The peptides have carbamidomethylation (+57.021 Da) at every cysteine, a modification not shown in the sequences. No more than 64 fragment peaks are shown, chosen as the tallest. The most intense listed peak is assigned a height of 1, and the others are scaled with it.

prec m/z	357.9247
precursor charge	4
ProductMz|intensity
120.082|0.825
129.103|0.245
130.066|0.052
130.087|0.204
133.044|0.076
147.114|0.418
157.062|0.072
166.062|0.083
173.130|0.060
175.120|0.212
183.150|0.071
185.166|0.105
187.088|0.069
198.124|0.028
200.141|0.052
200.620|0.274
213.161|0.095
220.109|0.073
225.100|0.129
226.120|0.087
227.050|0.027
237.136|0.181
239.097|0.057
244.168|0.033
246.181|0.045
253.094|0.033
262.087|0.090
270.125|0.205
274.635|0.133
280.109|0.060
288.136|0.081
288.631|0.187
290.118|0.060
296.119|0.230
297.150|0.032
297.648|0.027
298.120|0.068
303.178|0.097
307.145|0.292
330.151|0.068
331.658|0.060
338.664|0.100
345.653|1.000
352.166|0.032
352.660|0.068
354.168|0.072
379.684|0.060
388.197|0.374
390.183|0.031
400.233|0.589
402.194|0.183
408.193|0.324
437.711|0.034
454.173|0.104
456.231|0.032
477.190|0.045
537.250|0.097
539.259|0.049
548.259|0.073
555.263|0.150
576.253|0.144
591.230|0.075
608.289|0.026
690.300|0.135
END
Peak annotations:
120.082  immonium F
129.103  y1-18
130.087  y1-17
133.044  immonium C(cam)
147.114  y1
225.100  SH internal
237.136  b2
253.094  HD internal
262.087  TC internal
288.631  b5^2
290.118  y2-17
307.145  y2
345.653  b6^2
352.166  b3
390.183  y3-18
402.194  b7^2
408.193  y3
437.711  b8^2
454.173  DSHN internal
477.190  HDSH internal
537.250  y4-18
539.259  y9^2
548.259  a5
555.263  y4
576.253  b5
608.289  y5-18
690.300  b6
Putative IDs:
  VHDSHNIAFTCK (prob. 0.99)
Mods: only the fixed ones
Elemental formula: C61H93N19O19S
Mass error: +5.7 ppm
Explained intensity: 57%
Backbone bonds with an ion: 9 of 11
Observed mass: 1427.670 Da
Order taken from the database: V1-H2, S4-H5

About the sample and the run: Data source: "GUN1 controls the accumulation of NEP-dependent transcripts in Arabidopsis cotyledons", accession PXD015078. Sample species: Arabidopsis thaliana. Conditions of this sample: strain: Col-0; genotype: wild type; material: seedlings (cotyledons); treatment: lincomycin; time: 6 days after sowing; extract: soluble protein fraction. The peptides come from proteins digested with trypsin. MS used: Q Exactive.